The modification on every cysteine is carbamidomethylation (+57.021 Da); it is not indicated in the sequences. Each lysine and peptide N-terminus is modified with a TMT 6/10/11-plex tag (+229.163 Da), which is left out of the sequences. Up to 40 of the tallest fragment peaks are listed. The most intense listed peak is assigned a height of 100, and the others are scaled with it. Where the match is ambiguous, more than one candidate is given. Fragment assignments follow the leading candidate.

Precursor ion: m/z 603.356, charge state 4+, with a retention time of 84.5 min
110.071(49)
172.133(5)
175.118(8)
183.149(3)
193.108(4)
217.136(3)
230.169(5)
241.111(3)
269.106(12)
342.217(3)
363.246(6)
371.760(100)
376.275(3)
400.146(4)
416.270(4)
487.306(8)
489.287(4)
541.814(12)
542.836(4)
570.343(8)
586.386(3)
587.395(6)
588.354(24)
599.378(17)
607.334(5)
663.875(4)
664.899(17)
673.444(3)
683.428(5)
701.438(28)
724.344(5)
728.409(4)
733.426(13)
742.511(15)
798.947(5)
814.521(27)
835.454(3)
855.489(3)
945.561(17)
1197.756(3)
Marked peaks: immonium H 110.071, y1 175.118, cleaved tag 230.169, int. MH-CO 241.111, int. MH 269.106, y4-NH3 2+ 363.246, y4 2+ 371.760, int. MHM 400.146, b2 416.270, b3 487.306, y10 3+ 489.287, b8 2+ 541.814, y7 2+ 542.836, b4-H2O 570.343, b4 588.354, y8 2+ 599.378, b9 2+ 607.334, b10 2+ 663.875, y9 2+ 664.899, a5 673.444, b5-H2O 683.428, b5 701.438, y10 2+ 733.426, y4 742.511, y11 2+ 798.947, b6 814.521, y12 2+ 855.489, b7 945.561, y8 1197.756
Candidate peptides:
#1 SVATLLMHMLQVDPLKR (confidence 99%)
Elemental formula: C102[13C]8H190N26[15N]2O27S2; Calculated monoisotopic mass: 2409.4006 Da; Matched intensity: 91%; Taxon: Mus musculus; Stretches of unproven order: S1-V2, Q11-D13, P14-K16

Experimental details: The sample was prepared from Mus musculus. Experimental condition: strain: C57BL/6N; sex: male and female mixed in TMT set. Digestion was done with trypsin. MS instrument: Orbitrap Exploris 240 | fragmentation: HCD.